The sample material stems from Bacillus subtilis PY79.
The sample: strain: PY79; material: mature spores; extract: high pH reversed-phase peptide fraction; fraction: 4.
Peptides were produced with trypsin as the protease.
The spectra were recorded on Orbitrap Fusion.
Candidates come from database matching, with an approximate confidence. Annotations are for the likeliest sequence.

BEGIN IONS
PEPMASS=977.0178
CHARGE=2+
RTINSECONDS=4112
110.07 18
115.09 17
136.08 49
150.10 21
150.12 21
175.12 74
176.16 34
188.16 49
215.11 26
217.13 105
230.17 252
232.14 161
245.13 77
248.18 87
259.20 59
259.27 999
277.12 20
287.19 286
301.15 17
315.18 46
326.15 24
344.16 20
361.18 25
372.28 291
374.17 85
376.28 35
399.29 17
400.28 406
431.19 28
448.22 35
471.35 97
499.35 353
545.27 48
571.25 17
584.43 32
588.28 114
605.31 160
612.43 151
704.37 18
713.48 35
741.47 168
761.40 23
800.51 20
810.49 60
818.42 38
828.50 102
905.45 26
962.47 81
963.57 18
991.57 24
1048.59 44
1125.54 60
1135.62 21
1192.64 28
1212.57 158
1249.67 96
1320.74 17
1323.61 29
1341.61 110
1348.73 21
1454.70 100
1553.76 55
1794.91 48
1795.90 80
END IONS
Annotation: 175.12 [y1]; 232.14 [y2]; 361.18 [y3]; 605.31 [y5]; 704.37 [y6]; 761.40 [y7]; 818.42 [y8]; 905.45 [y9]; 962.47 [y10]; 1125.54 [y11]; 1212.57 [y12]; 1341.61 [y13]; 1454.70 [y14]; 1553.76 [y15]; 287.19 [b1]; 400.28 [b2]; 499.35 [b3]; 612.43 [b4]; 741.47 [b5]; 828.50 [b6]; 991.57 [b7]; 1048.59 [b8]; 1135.62 [b9]; 1192.64 [b10]; 1249.67 [b11]; 1348.73 [b12]; 215.11 [y2-NH3]; 344.16 [y3-NH3]; 588.28 [y5-NH3]; 1323.61 [y13-H2O]; 810.49 [b6-H2O]; 259.20 [a1]; 372.28 [a2]; 471.35 [a3]; 584.43 [a4]; 713.48 [a5]; 800.51 [a6]; 963.57 [a7]; 1320.74 [a12]; 217.13 [internal PF-CO]; 245.13 [internal PF]; 277.12 [internal FE]; 301.15 [internal SGGV]; 374.17 [internal PFE]; 431.19 [internal PFEG]; 136.08 [immonium Y]; 230.17 [tag ion]
Suggested sequence: (+229.16)-GIVIESYGSGGVPFEGR [firm, 99%]
Formula: C85[13C]4H138N21[15N]O27
Monoisotopic mass: 1952.0206 Da
Explained intensity: 73%
Bonds covered: 15 of 16
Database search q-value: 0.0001
Protein: L-asparaginase 1 (ansA, P26900)
Species: Bacillus subtilis
Neutral mass: 1952.021 Da
Residues whose order the peaks leave open: P13-F14